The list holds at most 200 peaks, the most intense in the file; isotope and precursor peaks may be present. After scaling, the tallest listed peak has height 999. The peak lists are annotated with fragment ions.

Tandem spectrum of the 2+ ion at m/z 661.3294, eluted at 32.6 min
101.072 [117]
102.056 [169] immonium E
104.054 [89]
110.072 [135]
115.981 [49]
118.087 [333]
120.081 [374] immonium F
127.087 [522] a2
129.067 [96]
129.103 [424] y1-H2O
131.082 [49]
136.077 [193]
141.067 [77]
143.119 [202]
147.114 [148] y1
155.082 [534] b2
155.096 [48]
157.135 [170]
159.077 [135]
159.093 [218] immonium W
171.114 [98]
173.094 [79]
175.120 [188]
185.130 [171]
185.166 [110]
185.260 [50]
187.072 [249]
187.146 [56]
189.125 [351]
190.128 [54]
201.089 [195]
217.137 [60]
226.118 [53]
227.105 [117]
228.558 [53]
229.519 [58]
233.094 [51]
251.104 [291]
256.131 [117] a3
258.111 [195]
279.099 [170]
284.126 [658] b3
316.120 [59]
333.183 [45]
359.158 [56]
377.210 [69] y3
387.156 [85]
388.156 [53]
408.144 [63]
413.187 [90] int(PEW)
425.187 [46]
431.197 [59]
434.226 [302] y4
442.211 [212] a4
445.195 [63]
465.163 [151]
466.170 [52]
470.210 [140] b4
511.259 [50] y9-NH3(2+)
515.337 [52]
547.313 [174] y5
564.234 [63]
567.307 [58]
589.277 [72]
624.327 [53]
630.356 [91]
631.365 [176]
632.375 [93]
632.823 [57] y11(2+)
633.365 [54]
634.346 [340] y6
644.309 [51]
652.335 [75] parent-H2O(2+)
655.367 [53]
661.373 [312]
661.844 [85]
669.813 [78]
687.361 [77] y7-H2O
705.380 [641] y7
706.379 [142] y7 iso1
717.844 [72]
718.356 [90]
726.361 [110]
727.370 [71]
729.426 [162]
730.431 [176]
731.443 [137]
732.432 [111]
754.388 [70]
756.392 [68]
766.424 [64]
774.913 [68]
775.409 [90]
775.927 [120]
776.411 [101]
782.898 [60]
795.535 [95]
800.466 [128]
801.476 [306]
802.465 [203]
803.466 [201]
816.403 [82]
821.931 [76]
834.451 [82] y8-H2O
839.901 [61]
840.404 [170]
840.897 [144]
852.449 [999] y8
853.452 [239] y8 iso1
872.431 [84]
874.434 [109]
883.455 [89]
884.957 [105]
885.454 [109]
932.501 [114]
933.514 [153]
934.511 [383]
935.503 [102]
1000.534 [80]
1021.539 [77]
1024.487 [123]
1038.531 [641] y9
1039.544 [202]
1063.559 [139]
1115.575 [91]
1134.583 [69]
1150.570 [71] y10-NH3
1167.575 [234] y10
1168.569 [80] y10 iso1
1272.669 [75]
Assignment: GPEWFASIGTEK, almost certain
Mods: none | Formula: C61H88N14O19 | Calculated mass: 1320.6350 Da | Mass error: +7.0 ppm | Backbone bonds with an ion: 10 of 11 | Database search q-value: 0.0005 | Observed mass: 1320.644 Da

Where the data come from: Taxonomy: Desulfofundulus sp. TPOSR. Sample details: strain: TPOSR (DSM 110707); genome: GCF_011393055.1; material: cells; treatment: methanol (20 mM) as electron donor; time: mid-exponential phase. Digestion: trypsin. Acquired on Orbitrap Exploris 480 with HCD.